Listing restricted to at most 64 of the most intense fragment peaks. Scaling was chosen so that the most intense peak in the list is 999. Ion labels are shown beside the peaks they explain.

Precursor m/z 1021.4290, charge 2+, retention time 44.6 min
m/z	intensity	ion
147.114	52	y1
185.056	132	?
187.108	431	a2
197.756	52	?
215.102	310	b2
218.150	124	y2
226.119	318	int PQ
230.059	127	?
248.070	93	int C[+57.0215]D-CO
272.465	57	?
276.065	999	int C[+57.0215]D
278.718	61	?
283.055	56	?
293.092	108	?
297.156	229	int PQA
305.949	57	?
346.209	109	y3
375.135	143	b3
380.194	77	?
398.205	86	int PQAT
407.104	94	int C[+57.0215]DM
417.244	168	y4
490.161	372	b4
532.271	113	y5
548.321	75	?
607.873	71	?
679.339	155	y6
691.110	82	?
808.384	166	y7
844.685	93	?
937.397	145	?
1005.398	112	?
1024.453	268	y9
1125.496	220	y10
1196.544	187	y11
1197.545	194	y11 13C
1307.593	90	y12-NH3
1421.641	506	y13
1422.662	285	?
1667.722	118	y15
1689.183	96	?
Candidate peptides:
#1 DVC[+57.0215]DMPQATSEEFDAQAK (confident)
Formula: C83H128N22O34S2; Calculated mass: 2040.8405 Da; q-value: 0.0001; Species: Madurella mycetomatis; Precursor neutral mass: 2040.843 Da; Order taken from the database: D1-V2, P6-Q7, S10-E11

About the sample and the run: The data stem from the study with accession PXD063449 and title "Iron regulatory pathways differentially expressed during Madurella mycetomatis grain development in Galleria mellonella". Sample from Madurella mycetomatis. The sample: strain: MM55; material: mycelia; treatment: iron limitation; time: 7 days; medium: iron-deplete yeast nitrogen base with glucose and glutamine, pH 6.5; extract: SDS lysate, FASP tryptic digest. The enzyme used for digestion was trypsin. Recorded with HCD fragmentation (instrument: Q Exactive).